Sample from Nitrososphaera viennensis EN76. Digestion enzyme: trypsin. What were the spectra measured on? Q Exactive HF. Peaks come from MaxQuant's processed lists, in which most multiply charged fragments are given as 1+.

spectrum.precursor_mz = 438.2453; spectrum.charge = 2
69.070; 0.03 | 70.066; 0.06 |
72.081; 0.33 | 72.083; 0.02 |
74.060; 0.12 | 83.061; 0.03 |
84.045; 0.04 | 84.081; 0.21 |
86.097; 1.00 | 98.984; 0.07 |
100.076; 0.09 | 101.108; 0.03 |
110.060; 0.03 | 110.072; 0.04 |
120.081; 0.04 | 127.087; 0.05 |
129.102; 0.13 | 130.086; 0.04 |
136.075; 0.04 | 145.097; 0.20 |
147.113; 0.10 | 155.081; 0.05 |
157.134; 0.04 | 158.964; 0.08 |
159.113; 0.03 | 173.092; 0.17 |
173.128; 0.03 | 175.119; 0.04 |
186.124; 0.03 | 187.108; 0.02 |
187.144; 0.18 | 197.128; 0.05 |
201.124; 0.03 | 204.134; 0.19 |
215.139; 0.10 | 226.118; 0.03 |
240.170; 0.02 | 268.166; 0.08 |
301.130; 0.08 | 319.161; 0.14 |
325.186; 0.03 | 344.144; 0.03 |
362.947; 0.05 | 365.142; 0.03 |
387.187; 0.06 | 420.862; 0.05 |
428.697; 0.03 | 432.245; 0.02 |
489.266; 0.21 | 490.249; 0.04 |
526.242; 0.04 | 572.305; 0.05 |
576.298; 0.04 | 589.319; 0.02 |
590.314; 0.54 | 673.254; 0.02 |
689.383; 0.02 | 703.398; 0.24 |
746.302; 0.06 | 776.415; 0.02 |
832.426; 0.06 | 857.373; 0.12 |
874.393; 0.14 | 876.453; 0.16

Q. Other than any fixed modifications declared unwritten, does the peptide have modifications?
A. No, none.

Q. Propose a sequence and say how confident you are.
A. ATITGIDGK (prob. 99%)

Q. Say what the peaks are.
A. imm(T) at 74.060, imm(K-NH3) at 84.081, imm(L/I) at 86.097, imm(K) at 101.108, y1-H2O at 129.102, y1-NH3 at 130.086, a2 at 145.097, y1 at 147.113, b2-H2O at 155.081, b2 at 173.092, y2-H2O at 186.124, y2-NH3 at 187.108, int TI-CO at 187.144, int TI-H2O at 197.128, y2 at 204.134, int TI at 215.139, b3-H2O at 268.166, y3 at 319.161, int TGID at 387.187, y4 at 432.245, y5 at 489.266, y6-H2O at 572.305, y6 at 590.314, y7 at 703.398